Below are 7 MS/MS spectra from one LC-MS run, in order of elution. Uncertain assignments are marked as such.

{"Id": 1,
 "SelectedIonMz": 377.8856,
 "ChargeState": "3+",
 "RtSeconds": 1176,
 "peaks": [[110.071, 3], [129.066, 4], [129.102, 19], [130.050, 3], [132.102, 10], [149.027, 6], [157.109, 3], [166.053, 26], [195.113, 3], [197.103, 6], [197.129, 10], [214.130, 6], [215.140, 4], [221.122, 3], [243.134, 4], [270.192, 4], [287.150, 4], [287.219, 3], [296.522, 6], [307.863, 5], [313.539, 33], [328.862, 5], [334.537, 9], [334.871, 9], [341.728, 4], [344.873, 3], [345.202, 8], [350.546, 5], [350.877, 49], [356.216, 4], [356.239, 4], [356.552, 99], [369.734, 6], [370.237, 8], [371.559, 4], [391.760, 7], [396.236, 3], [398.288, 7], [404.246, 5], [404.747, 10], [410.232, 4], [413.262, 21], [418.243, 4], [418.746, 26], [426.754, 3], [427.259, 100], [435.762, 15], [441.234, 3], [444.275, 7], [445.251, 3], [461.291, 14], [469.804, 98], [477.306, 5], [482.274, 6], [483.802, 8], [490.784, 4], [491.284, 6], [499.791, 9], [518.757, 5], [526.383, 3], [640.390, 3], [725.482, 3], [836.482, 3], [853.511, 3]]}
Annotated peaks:
166.053,y1
197.103,b2-NH3
214.130,b2
215.140,y2-CH4SO
341.728,b6²⁺
356.239,int. KAR
356.552,parent-CH4SO³⁺
370.237,b7²⁺
398.288,int. RLK
413.262,int. KARG
418.746,b8-NH3²⁺
427.259,b8²⁺
483.802,b9²⁺
836.482,b8-NH3
853.511,b8
ID: GRLKARGNIM[Oxidation]
ID confidence: 0.99

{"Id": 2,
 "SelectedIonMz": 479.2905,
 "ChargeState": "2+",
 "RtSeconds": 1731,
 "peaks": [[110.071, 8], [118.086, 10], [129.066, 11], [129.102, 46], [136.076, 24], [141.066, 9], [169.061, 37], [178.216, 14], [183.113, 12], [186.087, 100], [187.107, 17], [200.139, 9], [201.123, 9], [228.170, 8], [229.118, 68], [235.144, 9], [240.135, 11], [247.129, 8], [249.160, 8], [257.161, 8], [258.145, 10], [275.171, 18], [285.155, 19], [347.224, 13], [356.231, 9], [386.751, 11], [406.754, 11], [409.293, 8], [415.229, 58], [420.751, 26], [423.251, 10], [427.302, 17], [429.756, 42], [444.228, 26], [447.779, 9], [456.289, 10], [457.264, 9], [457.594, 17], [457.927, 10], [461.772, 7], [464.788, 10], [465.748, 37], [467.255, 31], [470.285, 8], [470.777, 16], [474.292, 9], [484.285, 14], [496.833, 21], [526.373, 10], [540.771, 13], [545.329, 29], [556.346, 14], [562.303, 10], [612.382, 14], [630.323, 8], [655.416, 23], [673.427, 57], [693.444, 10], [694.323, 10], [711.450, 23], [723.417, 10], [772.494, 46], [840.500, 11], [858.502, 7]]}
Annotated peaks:
118.086,y1
169.061,b2-NH3
186.087,b2
200.139,int. KA
228.170,int. VK
229.118,y2-H2O
247.129,y2
257.161,a3
285.155,b3
347.224,b7-H2O²⁺
356.231,b7²⁺
386.751,y7²⁺
420.751,b8²⁺
427.302,int. VKAK
457.264,y4-NH3
470.285,parent-H2O²⁺
470.777,parent-NH3²⁺
474.292,y4
484.285,b5
545.329,y5
612.382,b6
655.416,y6-H2O
673.427,y6
693.444,b7-H2O
711.450,b7
772.494,y7
840.500,b8
ID: GQVKAKVEV
ID confidence: 0.99

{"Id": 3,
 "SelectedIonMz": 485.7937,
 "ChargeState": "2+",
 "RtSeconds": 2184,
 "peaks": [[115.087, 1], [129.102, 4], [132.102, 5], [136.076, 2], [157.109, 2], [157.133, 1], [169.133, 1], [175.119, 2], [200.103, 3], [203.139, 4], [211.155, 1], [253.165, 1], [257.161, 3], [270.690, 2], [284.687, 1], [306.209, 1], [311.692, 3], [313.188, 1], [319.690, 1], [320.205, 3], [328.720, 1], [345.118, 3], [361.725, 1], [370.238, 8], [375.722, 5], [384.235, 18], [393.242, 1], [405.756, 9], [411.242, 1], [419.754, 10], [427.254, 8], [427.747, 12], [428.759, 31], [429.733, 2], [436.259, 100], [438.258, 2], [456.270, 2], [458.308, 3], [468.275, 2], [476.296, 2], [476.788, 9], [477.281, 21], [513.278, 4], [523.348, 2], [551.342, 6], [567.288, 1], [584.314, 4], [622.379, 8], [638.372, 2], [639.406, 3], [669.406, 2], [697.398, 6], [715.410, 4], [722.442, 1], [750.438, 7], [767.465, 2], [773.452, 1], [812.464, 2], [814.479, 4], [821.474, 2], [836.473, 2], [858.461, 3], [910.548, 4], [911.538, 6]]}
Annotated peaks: no ion series assigned
ID: not identified

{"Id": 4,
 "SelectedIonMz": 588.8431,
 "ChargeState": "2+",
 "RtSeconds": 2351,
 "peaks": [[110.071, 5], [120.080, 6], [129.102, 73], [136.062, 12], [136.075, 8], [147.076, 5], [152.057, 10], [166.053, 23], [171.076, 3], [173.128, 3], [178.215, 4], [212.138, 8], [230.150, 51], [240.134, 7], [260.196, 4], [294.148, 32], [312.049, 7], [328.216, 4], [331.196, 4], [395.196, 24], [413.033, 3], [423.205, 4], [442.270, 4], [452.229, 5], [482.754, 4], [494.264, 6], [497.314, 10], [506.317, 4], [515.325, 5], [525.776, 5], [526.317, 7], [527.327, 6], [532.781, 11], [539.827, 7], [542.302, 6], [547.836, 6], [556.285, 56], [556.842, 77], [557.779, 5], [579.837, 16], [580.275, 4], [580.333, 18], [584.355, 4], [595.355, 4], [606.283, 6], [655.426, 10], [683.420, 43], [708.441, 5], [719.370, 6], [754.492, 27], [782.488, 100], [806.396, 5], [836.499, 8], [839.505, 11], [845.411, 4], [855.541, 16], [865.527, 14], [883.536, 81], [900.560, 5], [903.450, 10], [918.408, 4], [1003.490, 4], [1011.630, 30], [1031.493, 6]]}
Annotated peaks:
166.053,y1
230.150,y2-CH4SO
294.148,y2
331.196,y3-CH4SO
395.196,y3
442.270,b9²⁺
494.264,y4
497.314,b10-H2O²⁺
506.317,b10²⁺
527.327,b5
556.842,parent-CH4SO²⁺
579.837,parent-H2O²⁺
580.333,parent-NH3²⁺
584.355,b6
655.426,a7
683.420,b7
719.370,y7-H2O
754.492,a8
782.488,b8
855.541,a9
865.527,b9-H2O
883.536,b9
1011.630,b10
ID: GRILSGVVTKM[Oxidation]
ID confidence: 0.98

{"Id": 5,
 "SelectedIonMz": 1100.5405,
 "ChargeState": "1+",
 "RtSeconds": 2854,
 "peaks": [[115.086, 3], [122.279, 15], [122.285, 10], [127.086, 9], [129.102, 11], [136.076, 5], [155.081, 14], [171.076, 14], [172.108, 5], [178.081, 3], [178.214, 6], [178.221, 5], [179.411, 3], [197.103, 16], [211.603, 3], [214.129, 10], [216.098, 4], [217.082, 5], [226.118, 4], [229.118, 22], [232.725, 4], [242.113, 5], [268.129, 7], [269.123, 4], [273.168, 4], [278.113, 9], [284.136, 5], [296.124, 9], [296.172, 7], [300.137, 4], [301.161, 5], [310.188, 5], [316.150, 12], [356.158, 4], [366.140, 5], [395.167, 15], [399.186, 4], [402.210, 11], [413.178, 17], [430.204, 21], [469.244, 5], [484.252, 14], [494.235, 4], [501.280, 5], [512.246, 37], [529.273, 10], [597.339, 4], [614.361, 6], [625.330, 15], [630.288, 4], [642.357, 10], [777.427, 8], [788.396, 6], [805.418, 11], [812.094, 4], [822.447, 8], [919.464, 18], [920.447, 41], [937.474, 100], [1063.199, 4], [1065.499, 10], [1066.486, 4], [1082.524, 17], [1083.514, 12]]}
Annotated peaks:
136.076,immonium Y
214.129,b2
273.168,a3
278.113,y2-H2O
296.124,y2
301.161,b3
316.150,int. SEV
402.210,a4
413.178,b4-NH3
430.204,b4
501.280,a5
512.246,b5-NH3
529.273,b5
614.361,a6
625.330,b6-NH3
642.357,b6
777.427,a7
788.396,b7-NH3
805.418,b7
919.464,b8
1082.524,parent-H2O
1083.514,parent-NH3
ID: GRSEVIYNY
ID confidence: 0.99

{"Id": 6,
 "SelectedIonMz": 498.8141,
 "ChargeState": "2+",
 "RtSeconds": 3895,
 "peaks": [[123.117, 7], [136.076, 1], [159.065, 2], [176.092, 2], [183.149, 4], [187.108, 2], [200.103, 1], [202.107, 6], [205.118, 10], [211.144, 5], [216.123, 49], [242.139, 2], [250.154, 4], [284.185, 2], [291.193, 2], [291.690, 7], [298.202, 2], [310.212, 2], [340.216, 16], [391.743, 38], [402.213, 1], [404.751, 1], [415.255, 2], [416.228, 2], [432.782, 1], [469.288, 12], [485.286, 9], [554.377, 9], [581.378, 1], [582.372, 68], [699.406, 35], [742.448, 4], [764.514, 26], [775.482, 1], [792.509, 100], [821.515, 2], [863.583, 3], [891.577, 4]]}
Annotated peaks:
183.149,int. LP-CO
187.108,y2-H2O
205.118,y2
211.144,int. LP
291.690,b5²⁺
310.212,int. PLV
340.216,b6²⁺
415.255,y4
469.288,b4
554.377,a5
582.372,b5
764.514,a7
775.482,b7-NH3
792.509,b7
863.583,a8
891.577,b8
ID: RVVNLPLVS
ID confidence: 0.99

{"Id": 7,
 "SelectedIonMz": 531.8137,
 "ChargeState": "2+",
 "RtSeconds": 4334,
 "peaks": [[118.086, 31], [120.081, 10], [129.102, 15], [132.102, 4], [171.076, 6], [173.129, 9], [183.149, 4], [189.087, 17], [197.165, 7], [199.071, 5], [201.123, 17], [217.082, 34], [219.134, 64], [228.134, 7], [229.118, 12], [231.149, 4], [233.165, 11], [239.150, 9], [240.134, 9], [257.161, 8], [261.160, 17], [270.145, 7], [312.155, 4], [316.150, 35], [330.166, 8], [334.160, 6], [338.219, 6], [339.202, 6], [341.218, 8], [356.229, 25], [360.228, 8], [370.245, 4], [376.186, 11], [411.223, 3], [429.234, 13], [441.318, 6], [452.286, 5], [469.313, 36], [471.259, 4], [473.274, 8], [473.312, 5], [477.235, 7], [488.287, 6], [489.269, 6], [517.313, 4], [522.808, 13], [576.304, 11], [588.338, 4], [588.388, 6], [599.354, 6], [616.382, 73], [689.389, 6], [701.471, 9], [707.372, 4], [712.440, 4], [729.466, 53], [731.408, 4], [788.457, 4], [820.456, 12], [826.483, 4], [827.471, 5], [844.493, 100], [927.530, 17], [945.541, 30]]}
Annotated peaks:
118.086,y1
120.081,immonium F
189.087,int. DT-CO
199.071,int. DT-H2O
201.123,y2-H2O
217.082,int. DT
219.134,y2
228.134,int. QV
229.118,int. LD
233.165,int. LF-CO
239.150,b2-H2O
240.134,b2-NH3
257.161,b2
261.160,int. LF
312.155,int. LDT-H2O
316.150,y3-H2O
330.166,int. LDT
334.160,y3
338.219,b3-H2O
339.202,b3-NH3
341.218,int. QVL
356.229,b3
360.228,int. VLF
376.186,int. FLD
429.234,y4-H2O
441.318,a4
452.286,b4-NH3
469.313,b4
473.274,b8²⁺
473.312,int. VLFL
477.235,int. FLDT
488.287,int. QVLF
489.269,int. LFLD
522.808,parent-H2O²⁺
576.304,y5-H2O
588.388,a5
599.354,b5-NH3
616.382,b5
689.389,y6-H2O
701.471,a6
712.440,b6-NH3
729.466,b6
788.457,y7-H2O
826.483,b7-H2O
827.471,b7-NH3
844.493,b7
927.530,b8-H2O
945.541,b8
ID: KQVLFLDTV
ID confidence: 0.99

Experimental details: The sample was taken from Homo sapiens. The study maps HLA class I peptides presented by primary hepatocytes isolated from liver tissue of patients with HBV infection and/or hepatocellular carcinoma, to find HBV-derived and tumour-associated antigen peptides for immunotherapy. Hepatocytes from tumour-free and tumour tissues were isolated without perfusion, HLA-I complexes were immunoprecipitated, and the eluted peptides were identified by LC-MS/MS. Conditions of this sample: extract: HLA-I bound peptides (immunoprecipitation). No protease step here; the peptides were measured undigested. Fragmentation was carried out by HCD, with Orbitrap Fusion Lumos as the instrument.